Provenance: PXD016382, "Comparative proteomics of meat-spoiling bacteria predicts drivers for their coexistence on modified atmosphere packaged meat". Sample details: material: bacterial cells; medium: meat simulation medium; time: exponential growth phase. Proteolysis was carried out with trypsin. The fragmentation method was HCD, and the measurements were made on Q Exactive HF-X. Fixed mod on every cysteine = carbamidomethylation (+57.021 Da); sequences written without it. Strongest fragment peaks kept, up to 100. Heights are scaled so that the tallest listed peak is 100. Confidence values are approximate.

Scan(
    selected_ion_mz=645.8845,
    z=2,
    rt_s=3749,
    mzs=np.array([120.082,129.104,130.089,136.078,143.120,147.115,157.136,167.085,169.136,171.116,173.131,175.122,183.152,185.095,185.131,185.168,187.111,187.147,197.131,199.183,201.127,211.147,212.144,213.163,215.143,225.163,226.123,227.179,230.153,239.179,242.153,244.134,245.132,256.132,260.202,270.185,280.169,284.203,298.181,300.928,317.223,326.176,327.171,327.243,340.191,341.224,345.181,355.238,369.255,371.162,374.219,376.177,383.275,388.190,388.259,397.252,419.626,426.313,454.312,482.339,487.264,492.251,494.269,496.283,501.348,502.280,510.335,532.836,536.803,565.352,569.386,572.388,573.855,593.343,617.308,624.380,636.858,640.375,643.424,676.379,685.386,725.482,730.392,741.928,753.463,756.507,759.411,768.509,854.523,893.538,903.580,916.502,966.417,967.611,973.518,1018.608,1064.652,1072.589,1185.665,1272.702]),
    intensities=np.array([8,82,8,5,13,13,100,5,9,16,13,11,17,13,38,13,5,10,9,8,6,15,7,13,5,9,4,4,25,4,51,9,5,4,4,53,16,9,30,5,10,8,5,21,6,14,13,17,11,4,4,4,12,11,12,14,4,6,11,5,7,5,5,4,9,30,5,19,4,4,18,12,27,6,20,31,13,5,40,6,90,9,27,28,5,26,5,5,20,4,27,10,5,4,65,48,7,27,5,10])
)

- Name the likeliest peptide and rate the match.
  {"(carb)-TKDFIAALAGLK": "very likely"}

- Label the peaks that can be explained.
  - y1-18, 129.104
- y10, 1018.608
- y7, 643.424
- y11^2, 573.855
- y9, 903.580
- y8, 756.507
- y1, 147.115
- y6, 572.388
- y4, 388.259
- b3, 388.190
- y3, 317.223
- y5, 501.348
- imm. F, 120.082
- y1-17, 130.089
- b3-17, 371.162
- b2-17, 256.132
- y2, 260.202

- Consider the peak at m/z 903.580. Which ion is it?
  The ion y9 accounts for m/z 903.580: the last 9 residues (FIAALAGLK), charge 1+.